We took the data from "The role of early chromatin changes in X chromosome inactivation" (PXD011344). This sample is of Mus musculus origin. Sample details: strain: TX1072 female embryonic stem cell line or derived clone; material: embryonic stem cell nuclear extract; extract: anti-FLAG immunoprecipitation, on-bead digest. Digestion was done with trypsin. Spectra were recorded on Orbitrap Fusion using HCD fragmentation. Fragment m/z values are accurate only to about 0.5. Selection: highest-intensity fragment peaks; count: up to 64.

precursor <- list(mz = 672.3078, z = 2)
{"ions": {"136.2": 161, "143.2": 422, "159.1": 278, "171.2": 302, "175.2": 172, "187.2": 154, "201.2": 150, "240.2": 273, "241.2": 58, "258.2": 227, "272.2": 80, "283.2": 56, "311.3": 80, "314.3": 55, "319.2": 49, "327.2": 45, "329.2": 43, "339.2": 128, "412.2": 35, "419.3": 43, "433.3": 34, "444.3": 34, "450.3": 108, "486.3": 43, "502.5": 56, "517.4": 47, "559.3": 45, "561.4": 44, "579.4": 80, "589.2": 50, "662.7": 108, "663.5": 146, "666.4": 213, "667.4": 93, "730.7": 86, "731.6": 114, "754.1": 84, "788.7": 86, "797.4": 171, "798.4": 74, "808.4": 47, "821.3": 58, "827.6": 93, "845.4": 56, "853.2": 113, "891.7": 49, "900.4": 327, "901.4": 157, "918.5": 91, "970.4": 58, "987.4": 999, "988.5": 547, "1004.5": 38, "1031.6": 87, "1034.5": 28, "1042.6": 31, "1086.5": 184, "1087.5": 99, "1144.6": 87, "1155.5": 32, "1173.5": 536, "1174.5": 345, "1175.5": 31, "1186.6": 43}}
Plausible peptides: {"AVSVSCMSEFQR": 0.99}
Modifications: none
Chemical formula: C55H90N16O19S2
Calculated mass: 1342.6010 Da
Precursor mass error: +0.1 ppm
Bond coverage: 9 of 11
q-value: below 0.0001
Source protein: Microtubule cross-linking factor 1 (Mtcl1, Q3UHU5)
Location: 1369-1380
Taxon: Mus musculus
Neutral mass: 1342.601 Da
Order taken from the database: A1-V2, F10-Q11
Interpreted peaks: 175.2 (y1), 450.3 (y3), 579.4 (y4), 666.4 (y5), 797.4 (y6), 900.4 (y7), 987.4 (y8), 1086.5 (y9), 1173.5 (y10), 171.2 (b2), 258.2 (b3), 444.3 (b5), 433.3 (y3-17), 561.4 (y4-18), 970.4 (y8-17), 1155.5 (y10-18), 240.2 (b3-18), 339.2 (b4-18), 143.2 (a2), 329.2 (a4), 663.5 (parent-18(2+)), 667.4 (y5 isotope), 798.4 (y6 isotope), 901.4 (y7 isotope), 988.5 (y8 isotope), 1087.5 (y9 isotope), 1174.5 (y10 isotope)